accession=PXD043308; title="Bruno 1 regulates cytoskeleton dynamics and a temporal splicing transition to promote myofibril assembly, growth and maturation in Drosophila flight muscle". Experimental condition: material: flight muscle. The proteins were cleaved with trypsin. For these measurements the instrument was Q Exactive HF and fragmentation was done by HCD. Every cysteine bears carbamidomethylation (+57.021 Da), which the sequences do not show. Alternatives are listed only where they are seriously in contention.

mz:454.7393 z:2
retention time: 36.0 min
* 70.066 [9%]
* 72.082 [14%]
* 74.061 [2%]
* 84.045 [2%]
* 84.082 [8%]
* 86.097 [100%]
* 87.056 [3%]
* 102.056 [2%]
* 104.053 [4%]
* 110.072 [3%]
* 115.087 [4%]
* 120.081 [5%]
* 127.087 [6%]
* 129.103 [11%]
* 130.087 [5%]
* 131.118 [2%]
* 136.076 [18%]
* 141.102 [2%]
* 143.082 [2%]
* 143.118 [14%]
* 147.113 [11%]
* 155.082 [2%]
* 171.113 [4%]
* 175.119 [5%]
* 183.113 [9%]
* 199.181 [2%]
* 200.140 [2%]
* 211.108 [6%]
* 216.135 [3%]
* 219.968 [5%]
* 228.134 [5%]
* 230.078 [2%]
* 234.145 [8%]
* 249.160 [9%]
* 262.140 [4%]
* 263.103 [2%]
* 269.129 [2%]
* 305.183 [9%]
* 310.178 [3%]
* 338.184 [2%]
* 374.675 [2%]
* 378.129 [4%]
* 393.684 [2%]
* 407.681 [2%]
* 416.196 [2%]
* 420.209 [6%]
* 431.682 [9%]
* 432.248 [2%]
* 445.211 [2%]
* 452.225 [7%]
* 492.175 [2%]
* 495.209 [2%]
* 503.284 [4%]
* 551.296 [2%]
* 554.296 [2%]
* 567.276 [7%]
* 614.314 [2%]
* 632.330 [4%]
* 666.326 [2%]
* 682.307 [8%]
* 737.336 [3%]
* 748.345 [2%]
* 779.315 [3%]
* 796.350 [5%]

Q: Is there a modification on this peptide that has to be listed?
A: No modification to report.

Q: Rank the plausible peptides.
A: LYEAGIDK
Estimated probability: 0.99

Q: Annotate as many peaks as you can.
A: 84.045 -> immonium E-H2O, 84.082 -> immonium K-NH3, 86.097 -> immonium L/I, 102.056 -> immonium E, 129.103 -> y1-H2O, 130.087 -> y1-NH3, 136.076 -> immonium Y, 143.118 -> int GI-CO, 147.113 -> y1, 171.113 -> int GI, 249.160 -> a2, 262.140 -> y2, 432.248 -> y4, 503.284 -> y5, 614.314 -> y6-H2O, 632.330 -> y6

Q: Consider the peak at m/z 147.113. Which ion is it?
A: The peak at m/z 147.113 comes from y1, that is, the last residue (K), charge 1+.

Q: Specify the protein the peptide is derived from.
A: Uncharacterized protein, isoform T (CG3950, M9PDW8), residues 4847 to 4854; number of other genes with the same peptide: 3.

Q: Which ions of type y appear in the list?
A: y1, y2, y4, y5 and y6.